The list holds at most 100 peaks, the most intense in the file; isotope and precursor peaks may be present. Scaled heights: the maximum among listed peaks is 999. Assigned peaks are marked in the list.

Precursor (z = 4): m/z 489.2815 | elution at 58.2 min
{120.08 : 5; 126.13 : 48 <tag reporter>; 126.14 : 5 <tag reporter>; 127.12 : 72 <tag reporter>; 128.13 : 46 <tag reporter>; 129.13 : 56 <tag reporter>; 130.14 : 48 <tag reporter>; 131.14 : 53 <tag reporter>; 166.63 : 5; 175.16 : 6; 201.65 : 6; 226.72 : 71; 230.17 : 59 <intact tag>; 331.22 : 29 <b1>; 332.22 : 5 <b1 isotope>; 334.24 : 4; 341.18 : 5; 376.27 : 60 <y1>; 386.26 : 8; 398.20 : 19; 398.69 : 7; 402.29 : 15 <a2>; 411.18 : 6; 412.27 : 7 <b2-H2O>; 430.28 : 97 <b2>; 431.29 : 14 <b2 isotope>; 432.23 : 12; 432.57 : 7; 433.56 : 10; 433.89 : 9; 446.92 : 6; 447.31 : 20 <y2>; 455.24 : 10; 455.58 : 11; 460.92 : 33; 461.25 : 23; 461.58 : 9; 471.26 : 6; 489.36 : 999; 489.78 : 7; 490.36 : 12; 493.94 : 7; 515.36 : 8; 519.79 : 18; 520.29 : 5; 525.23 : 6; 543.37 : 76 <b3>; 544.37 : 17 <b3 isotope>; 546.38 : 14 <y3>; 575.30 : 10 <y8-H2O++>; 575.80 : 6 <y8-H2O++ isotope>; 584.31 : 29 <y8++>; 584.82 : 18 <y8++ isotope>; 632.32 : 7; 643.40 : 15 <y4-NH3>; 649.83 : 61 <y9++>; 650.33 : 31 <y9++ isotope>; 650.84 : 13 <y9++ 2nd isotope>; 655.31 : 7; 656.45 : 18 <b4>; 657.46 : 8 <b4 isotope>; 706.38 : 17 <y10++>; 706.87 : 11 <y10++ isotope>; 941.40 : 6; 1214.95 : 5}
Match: [TMT6plex]-TVLIMELINNVAK[TMT6plex] and a calcium ion in place of two protons (+37.947 Da), position not fixed by the fragments [0.90]
Observed mass: 1953.097 Da

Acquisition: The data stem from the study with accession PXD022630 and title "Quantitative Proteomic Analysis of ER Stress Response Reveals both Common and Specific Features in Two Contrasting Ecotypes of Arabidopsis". Organism of origin: Arabidopsis thaliana. Experimental condition: material: whole seedlings. Digestion: trypsin. Instrument = Q Exactive; fragmentation = HCD.